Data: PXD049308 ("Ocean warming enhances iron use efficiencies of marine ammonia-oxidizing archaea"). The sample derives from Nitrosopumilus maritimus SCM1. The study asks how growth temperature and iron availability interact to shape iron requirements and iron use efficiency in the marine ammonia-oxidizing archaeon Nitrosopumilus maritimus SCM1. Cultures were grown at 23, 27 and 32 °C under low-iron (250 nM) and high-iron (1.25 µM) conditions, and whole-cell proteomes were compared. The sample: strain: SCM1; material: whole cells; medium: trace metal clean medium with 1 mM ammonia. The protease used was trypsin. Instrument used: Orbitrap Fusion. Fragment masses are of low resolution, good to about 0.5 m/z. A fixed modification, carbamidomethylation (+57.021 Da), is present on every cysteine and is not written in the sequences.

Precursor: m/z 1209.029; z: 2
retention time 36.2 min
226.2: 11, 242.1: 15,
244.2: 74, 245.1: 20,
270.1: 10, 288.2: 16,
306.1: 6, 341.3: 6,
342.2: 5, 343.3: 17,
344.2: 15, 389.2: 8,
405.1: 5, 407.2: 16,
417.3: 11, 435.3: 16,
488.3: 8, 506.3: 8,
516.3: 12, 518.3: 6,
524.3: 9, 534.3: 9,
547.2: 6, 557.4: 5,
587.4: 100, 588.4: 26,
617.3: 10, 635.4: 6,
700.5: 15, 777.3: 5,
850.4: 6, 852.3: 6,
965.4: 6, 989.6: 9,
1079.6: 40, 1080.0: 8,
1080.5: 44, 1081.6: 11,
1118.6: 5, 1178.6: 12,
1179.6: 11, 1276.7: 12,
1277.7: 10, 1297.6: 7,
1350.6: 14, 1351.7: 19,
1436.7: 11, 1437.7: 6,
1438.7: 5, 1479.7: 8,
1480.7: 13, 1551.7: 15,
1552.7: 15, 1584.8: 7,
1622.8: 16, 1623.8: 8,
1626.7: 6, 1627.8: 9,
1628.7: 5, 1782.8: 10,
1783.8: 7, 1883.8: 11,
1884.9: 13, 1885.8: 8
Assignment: ESAFVTCADCGTECEIPFVPK
Match confidence: near certain
Other contenders: -
Modified residues: only the fixed ones
Elemental formula: C103H157N25O36S3
Cleavages seen: 14 of 20
Protein: CxxC-x17-CxxC domain-containing protein (Nmar_1492, A9A4T4)
Species: Nitrosopumilus maritimus
Neutral mass: 2416.043 Da
Peak identities: y5+ = 587.4 | y2+ = 244.2 | y5+ 13C = 588.4 | y3+ = 343.3 | b4+ = 435.3 | b3+ = 288.2 | a4+ = 407.2 | y14+ = 1622.8 | y13+ = 1551.7 | y6+ = 700.5 | y13+ 13C = 1552.7 | y16+ 13C = 1884.9 | b5-H2O+ = 516.3 | y11+ = 1276.7 | y16+ = 1883.8 | y12+ = 1436.7 | b4-H2O+ = 417.3 | y2-H2O+ = 226.2 | b6-H2O+ = 617.3 | y15+ = 1782.8 | y11+ 13C = 1277.7 | b3-H2O+ = 270.1 | b5+ = 534.3 | y8+ = 989.6 | y14+ 13C = 1623.8 | a5+ = 506.3 | y15+ 13C = 1783.8 | b6+ = 635.4 | y12+ 13C = 1437.7 | y9+ = 1118.6 | b7-H2O+ = 777.3